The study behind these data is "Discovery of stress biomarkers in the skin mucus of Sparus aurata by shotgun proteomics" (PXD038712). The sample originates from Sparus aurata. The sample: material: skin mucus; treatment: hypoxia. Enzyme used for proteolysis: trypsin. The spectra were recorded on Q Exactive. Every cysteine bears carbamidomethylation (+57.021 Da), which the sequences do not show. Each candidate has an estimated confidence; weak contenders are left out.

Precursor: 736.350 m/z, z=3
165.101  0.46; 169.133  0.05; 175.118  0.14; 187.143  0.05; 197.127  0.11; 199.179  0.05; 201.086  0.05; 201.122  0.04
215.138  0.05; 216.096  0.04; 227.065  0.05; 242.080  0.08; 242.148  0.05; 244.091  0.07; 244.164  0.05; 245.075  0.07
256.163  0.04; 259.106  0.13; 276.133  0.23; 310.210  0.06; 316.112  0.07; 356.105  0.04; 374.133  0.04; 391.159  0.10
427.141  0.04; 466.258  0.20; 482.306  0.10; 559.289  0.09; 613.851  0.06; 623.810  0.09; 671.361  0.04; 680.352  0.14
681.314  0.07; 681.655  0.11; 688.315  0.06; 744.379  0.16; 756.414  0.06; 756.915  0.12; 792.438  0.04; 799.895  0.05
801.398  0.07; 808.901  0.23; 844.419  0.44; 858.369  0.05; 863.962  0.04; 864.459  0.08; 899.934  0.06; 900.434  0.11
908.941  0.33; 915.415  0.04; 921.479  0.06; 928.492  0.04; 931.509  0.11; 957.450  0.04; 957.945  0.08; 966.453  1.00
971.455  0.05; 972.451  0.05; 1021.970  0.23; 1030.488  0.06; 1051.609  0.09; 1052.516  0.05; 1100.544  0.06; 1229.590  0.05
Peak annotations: y1 at 175.118, internal EA at 201.086, internal QD-CO at 216.096, internal DE-H2O at 227.065, internal QL at 242.148, internal QD at 244.091, internal DE at 245.075, b2-NH3 at 259.106, b2 at 276.133, internal DEA at 316.112, b3-NH3 at 374.133, b3 at 391.159, y7++ at 466.258, y9++ at 559.289, y10++ at 623.810, y11++ at 680.352, y5-NH3 at 688.315, y12++ at 744.379, y13-H2O++ at 799.895, y6-NH3 at 801.398, y13++ at 808.901, y14++ at 844.419, y15-H2O++ at 899.934, y15-NH3++ at 900.434, y15++ at 908.941, y7 at 931.509, y16-H2O++ at 957.450, y16-NH3++ at 957.945, y16++ at 966.453, y17-NH3++ at 1021.970, y17++ at 1030.488, y9-NH3 at 1100.544, y10-NH3 at 1229.590
Interpretation: FQDEAEQLEADLLEMNRR
Probability correct: 99%
Could also be: none in contention
PTMs: none; Elemental formula: C92H147N27O34S; Calculated monoisotopic mass: 2206.0324 Da; Backbone bonds with an ion: 11 of 17; Protein: Dipeptidyl peptidase 3 (DPP3, A0A671VIP8); Species: Sparus aurata; Residues whose order the peaks leave open: A10-D11, L12-R17